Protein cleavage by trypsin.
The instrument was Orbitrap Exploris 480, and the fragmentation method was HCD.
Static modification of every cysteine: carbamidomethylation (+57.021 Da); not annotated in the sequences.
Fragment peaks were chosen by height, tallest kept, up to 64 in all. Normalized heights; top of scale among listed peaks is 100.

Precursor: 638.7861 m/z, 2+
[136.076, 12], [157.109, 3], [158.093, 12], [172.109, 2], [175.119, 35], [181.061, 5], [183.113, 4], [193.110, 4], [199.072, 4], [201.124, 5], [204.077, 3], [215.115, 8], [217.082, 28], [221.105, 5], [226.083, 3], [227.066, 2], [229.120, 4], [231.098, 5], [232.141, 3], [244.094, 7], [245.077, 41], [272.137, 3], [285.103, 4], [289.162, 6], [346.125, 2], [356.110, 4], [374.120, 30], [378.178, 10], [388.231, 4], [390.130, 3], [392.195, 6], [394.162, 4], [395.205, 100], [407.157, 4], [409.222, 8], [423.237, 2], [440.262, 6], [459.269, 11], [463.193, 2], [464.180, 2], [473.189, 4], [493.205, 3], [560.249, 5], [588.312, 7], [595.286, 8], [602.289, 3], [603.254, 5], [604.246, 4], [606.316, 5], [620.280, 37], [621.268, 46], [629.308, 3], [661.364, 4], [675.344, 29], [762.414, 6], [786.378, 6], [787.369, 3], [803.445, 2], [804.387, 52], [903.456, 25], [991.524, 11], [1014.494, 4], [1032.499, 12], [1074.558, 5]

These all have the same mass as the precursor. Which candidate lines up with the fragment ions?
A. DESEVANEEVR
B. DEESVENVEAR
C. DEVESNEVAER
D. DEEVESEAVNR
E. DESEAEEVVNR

It is D, DEEVESEAVNR. Ion matches (b and y): 3 for A, 6 for B, 5 for C, 12 for D and 5 for E.

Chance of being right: 99%
Fragment assignments: 157.109 y1-18; 158.093 y1-17; 175.119 y1; 201.124 int. EV-28; 217.082 a2; 227.066 b2-18; 229.120 int. EV; 245.077 b2; 272.137 y2-17; 289.162 y2; 346.125 a3; 356.110 b3-18; 374.120 b3; 388.231 y3; 459.269 y4; 473.189 b4; 588.312 y5; 675.344 y6; 786.378 y7-18; 804.387 y7; 903.456 y8; 1014.494 y9-18; 1032.499 y9